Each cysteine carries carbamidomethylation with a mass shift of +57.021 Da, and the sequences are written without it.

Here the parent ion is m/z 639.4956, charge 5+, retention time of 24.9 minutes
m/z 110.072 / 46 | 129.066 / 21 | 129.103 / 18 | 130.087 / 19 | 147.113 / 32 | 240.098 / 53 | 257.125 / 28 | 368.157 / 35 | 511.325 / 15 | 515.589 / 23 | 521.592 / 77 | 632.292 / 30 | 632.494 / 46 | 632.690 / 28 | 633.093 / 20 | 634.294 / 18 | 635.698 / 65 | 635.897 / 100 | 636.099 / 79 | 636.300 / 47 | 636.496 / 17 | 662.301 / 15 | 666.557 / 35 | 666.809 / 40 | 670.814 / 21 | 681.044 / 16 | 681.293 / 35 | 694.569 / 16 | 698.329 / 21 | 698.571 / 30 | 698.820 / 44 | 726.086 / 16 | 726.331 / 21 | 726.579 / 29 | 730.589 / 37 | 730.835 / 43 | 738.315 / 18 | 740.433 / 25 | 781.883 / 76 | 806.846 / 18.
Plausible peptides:
#1 QQQQQGNNHTN(deam)GTGHPGNQDSSHTQGPPLK (30%)
#2 QQQQQGNNHTNGTGHPGNQDSSHTQGPPLK at M+1 (10%)
#3 QQQQQGNN(deam)HTNGTGHPGNQDSSHTQGPPLK (5%)
#4 QQQQQGN(deam)NHTNGTGHPGNQDSSHTQGPPLK (5%)
Identified fragments (first sequence): y1 +K (147.113), y5 (511.325), y7 +TQ (740.433), y15^2 (781.883), y15^3 (521.592), b2 +QQ (257.125), b6 (698.329), y1-H2O (129.103), y1-NH3 (130.087), b2-NH3 (240.098), b3-NH3 (368.157), b6-NH3 (681.293), precursor-H2O^5 (635.897), imm(H) (110.072), precursor-H2O^5 13C (636.099), precursor-H2O^5 13C2 (636.300), precursor-H2O^5 13C3 (636.496)

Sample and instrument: Taxonomy: Homo sapiens. Which fragmentation method? HCD.